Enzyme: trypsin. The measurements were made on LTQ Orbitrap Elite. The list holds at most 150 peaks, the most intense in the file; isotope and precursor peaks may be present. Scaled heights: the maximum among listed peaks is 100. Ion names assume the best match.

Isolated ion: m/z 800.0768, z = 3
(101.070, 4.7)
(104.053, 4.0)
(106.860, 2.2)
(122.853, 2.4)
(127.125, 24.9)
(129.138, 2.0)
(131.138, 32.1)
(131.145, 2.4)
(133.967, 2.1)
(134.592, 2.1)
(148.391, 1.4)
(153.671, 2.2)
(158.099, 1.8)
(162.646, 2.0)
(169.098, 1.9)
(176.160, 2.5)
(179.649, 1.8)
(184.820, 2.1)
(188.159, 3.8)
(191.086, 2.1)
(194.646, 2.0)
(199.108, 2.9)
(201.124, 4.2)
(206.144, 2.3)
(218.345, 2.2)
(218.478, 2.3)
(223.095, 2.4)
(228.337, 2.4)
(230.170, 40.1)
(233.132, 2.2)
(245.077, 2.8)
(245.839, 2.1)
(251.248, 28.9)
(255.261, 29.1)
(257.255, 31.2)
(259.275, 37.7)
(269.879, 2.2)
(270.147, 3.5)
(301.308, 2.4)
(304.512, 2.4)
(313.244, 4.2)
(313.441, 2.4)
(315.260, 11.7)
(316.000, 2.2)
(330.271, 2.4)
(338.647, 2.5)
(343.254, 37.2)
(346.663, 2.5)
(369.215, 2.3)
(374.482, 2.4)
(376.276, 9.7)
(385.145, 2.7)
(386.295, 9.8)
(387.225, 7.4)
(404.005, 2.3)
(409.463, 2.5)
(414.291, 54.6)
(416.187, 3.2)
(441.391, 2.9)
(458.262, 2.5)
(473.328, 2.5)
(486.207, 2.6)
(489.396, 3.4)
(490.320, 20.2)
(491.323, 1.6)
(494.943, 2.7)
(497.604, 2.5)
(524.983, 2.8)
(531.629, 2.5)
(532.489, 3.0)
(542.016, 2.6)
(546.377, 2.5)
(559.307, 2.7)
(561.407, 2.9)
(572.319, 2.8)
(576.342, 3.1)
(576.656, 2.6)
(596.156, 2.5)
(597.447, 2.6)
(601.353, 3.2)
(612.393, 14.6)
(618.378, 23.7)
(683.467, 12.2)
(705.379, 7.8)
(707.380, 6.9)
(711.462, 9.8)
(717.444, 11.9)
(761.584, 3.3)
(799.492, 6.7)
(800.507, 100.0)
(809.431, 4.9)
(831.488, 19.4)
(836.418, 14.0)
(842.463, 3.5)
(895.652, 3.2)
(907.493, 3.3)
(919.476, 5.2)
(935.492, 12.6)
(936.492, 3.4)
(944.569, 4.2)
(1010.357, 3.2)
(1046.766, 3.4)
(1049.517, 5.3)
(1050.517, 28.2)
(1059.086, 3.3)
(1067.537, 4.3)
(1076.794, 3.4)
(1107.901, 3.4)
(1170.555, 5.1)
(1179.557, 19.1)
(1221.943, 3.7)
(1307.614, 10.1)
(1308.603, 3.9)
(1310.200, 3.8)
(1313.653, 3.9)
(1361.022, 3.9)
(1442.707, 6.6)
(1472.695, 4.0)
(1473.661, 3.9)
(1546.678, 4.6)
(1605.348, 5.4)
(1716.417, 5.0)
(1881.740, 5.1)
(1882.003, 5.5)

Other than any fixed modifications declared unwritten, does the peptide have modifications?
Yes. On the peptide: a TMT 6/10/11-plex tag on K4, oxidation on M10 and a TMT 6/10/11-plex tag on K16.

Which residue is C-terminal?
K (lysine).

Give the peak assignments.
  376.276 y1
  490.320 y2
  618.378 y3
  717.444 y4
  831.488 y5
  944.569 y6
  707.380 b4
  836.418 b5
  935.492 b6
  1050.517 b7
  1179.557 b8
  1307.614 b9
  601.353 y3-NH3
  191.086 a2
  907.493 a6
  576.342 SMK(+229.16) internal
  705.379 SMK(+229.16)E internal
  101.070 imm Q
  104.053 imm M
  230.170 tag ion
  127.125 reporter
  129.138 reporter
  131.138 reporter
  131.145 reporter
  491.323 y2 isotope
  936.492 b6 isotope

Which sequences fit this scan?
MSMK(+229.16)EVDEQM(+15.99)LNVQNK(+229.16) (0.99)

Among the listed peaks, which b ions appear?
b4, b5, b6, b7, b8 and b9.

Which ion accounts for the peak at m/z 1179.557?
m/z 1179.557 = b8; the first 8 residues (MSMKEVDE), charge 1+.